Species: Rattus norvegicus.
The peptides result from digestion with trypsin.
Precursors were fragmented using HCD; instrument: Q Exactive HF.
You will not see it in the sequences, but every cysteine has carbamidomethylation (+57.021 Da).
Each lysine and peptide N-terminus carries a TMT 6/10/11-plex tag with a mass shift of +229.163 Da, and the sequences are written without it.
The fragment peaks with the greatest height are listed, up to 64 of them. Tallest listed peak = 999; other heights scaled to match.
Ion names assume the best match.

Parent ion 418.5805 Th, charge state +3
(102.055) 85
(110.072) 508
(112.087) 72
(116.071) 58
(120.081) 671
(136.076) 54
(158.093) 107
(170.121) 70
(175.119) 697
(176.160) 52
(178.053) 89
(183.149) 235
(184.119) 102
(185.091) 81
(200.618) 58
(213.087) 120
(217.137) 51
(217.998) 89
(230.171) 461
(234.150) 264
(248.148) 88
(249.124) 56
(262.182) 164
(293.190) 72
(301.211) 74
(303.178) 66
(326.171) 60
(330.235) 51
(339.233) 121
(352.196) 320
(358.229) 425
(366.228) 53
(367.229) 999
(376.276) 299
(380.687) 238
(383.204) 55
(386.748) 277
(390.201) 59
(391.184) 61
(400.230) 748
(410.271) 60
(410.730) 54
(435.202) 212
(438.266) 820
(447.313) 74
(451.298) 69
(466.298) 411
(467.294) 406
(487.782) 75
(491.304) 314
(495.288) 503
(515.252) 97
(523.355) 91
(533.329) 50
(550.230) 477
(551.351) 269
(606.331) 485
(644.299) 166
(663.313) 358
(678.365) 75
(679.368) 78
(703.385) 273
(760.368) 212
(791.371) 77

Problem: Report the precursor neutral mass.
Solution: 1252.720 Da = 3 × (m/z − 1.00728).

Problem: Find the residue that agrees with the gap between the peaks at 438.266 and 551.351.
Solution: The peaks are 113.085 apart, matching leucine or isoleucine (L/I) with residue mass 113.084.

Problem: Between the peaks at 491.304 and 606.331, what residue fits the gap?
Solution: The gap amounts to 115.027; the matching residue is aspartate (D) at residue mass 115.027.

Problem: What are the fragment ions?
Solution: {"376.276": "y1", "491.304": "y2", "606.331": "y3", "703.385": "y4", "352.196": "y4^2", "367.229": "b1", "184.119": "b1^2", "438.266": "b2", "551.351": "b3", "339.233": "a1", "410.271": "a2", "523.355": "a3", "326.171": "IPD internal", "110.072": "immonium H", "230.171": "cleaved tag"}

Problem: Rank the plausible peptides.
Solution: HAIPDDK
Certainty: confident

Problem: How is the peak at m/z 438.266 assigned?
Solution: That's b2 at m/z 438.266, in other words the first 2 residues (HA), charge 1+.

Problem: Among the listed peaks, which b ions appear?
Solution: b1, b2 and b3.

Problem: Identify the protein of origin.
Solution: Endothelin-converting enzyme-like 1 (Ecel1, Q9JHL3), residues 139 to 145.